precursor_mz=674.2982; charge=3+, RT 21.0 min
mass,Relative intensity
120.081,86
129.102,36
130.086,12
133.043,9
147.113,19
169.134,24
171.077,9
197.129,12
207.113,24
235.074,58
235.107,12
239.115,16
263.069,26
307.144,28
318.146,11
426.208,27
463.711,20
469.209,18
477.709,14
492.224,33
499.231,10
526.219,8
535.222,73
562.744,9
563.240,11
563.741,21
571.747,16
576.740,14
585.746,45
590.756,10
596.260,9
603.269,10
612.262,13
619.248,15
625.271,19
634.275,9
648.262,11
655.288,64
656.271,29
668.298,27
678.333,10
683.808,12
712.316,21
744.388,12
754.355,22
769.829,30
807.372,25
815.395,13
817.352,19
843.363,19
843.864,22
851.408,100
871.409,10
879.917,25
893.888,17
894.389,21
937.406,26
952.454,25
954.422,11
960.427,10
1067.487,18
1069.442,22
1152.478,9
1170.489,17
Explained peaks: -
ID: no reliable match

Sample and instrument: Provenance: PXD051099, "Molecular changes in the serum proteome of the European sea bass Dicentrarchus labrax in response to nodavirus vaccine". Material from Dicentrarchus labrax was analysed. The study characterises the serum proteome of European sea bass by shotgun proteomics and compares serum from fish vaccinated against red-spotted grouper nervous necrosis nodavirus (RGNNV) with serum from unvaccinated fish. The digesting enzyme was trypsin. Mass spectrometer used: Orbitrap Exploris 480.